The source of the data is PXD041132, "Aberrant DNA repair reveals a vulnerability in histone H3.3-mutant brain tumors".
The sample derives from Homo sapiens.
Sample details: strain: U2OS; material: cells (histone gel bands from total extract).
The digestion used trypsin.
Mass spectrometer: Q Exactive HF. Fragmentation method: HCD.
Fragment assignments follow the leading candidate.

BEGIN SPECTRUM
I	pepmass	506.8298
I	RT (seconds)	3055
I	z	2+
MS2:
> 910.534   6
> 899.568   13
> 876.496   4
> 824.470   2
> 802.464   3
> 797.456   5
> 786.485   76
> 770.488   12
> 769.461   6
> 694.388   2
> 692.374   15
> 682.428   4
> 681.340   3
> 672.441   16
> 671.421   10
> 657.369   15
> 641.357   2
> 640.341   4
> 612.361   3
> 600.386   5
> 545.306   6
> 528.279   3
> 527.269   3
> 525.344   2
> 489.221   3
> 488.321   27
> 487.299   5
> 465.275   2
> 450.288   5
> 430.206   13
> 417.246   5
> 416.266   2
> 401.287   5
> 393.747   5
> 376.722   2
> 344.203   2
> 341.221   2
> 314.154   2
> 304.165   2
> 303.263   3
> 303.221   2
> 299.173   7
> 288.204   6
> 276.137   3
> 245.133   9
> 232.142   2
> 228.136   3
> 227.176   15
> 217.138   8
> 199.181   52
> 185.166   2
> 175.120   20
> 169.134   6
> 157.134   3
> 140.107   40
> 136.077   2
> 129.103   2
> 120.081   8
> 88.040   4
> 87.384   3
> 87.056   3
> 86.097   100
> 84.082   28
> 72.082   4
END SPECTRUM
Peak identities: imm(L/I) (86.097); y6 (786.485); a2 (199.181); y4 (488.321); y1 (175.120); y5 (672.441); b2 (227.176); y7 (899.568); int NK[+56.0262] (299.173); y2 (288.204); y6-NH3 (769.461); y6++ (393.747); y3 (401.287); y7++ (450.288); imm(N) (87.056); int LN (228.136); b3 (341.221); b4 (525.344)
Possible peptides:
- LLNK[+56.0262]SIIR (good)
Monoisotopic mass: 1011.6441 Da; Precursor mass error: +1.0 ppm; Intensity explained: 57%; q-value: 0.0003; From protein: DNA replication licensing factor MCM6 (MCM6, Q14566); Measured neutral mass: 1011.645 Da; Order taken from the database: none